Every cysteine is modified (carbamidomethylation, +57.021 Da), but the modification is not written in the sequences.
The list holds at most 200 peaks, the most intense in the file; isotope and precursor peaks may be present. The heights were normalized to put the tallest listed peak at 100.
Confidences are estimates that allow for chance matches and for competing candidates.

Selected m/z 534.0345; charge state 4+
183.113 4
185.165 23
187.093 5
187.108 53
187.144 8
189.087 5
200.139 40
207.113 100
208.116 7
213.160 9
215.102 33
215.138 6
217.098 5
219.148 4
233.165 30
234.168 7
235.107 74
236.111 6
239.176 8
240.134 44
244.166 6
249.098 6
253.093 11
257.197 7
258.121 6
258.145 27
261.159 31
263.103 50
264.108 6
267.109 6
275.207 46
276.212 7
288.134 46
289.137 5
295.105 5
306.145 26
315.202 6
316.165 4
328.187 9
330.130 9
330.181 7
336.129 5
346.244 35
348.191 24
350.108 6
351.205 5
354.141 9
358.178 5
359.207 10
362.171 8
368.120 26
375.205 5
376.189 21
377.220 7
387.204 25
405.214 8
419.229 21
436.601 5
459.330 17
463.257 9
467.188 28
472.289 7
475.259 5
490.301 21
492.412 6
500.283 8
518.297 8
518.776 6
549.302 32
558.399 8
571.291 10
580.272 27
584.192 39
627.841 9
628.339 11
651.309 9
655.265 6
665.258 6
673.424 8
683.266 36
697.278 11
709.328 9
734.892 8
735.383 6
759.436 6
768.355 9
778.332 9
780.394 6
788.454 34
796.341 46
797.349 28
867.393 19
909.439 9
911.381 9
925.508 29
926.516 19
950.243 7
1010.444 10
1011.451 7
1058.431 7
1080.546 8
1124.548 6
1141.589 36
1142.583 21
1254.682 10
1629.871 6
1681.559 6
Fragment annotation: y2 = 275.207, y3 = 346.244, y4 = 459.330, y5 = 558.399, y6 = 673.424, y7 = 788.454, y8 = 925.508, y8 2+ = 463.257, y10 = 1141.589, y10 2+ = 571.291, y11 = 1254.682, y11 2+ = 627.841, y13 2+ = 734.892, b3 = 258.145, b4 = 405.214, b5 = 518.297, b7 = 780.394, y2-H2O = 257.197, y9-H2O 2+ = 518.776, y10-NH3 = 1124.548, b3-H2O = 240.134, b4-H2O = 387.204, b5-H2O = 500.283, a4 = 377.220, a5 = 490.301, ASF-H2O internal = 288.134, ASF internal = 306.145, DVL internal = 328.187, DDV internal = 330.130, SFL-H2O internal = 330.181, SEH-H2O internal = 336.129, SFL internal = 348.191, SEH internal = 354.141, FDV internal = 362.171, HDD internal = 368.120, LFD internal = 376.189, ASFL internal = 419.229, HDDV internal = 467.188, LFDV internal = 475.259, y2 isotope = 276.212, ASF-H2O internal isotope = 289.137, y11 2+ isotope = 628.339, y8 isotope = 926.516, y10 isotope = 1142.583
Candidate sequences:
1. VASFLFDVLSEHDDVIAKK, high
Elemental formula: C98H153N23O30; Monoisotopic mass: 2132.1154 Da; Error: -3.0 ppm; Intensity explained: 43%; Protein: Immunodominant antigen (LMXM_14_0930, E9APT8); Species: Leishmania mexicana

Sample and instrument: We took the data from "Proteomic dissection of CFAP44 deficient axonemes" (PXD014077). Species of origin: Leishmania mexicana MHOM/GT/2001/U1103. Sample conditions: strain: MHOM/GT/2001/U1103 Cas9 T7; material: flagellar skeletons (axonemes) of promastigotes; genotype: parental (Cas9 T7); extract: detergent- and salt-insoluble flagellar skeleton fraction. The sample was digested using trypsin. These are HCD spectra acquired on Q Exactive.